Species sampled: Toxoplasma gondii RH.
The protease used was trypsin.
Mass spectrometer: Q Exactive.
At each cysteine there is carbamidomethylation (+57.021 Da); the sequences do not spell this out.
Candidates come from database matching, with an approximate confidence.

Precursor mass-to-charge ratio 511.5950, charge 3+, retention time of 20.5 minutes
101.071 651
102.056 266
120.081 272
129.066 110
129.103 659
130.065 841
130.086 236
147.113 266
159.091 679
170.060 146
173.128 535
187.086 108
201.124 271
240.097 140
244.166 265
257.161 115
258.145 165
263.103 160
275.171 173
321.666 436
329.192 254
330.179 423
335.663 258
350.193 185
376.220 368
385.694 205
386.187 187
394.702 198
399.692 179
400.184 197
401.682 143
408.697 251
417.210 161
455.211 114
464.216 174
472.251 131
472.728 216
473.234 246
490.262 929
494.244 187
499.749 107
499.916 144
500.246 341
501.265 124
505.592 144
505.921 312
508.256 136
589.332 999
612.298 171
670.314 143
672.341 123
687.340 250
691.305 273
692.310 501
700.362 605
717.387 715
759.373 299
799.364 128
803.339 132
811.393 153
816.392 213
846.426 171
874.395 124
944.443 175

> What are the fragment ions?
147.113	y(1) +K
275.171	y(2) +Q
376.220	y(3) +T
490.262	y(4) +N
589.332	y(5) +V
717.387	y(6) +Q
846.426	y(7) +E
129.103	b(2)²⁺ +KK
501.265	b(4) +DE
687.340	b(5) +W
816.392	b(6) +E
408.697	b(6)²⁺
944.443	b(7) +Q
472.728	b(7)²⁺
130.086	y(1)-NH3
257.161	y(2)-H2O
258.145	y(2)-NH3
472.251	y(4)-H2O
473.234	y(4)-NH3
700.362	y(6)-NH3
350.193	y(6)-H2O²⁺
670.314	b(5)-NH3
335.663	b(5)-NH3²⁺
799.364	b(6)-NH3
399.692	b(6)-H2O²⁺
400.184	b(6)-NH3²⁺
464.216	b(7)-NH3²⁺
505.592	prec-H2O³⁺
505.921	prec-NH3³⁺
101.071	immonium Q
102.056	immonium E
159.091	immonium W

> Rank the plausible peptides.
KKDEWEQVNTQK
Posterior probability: 0.99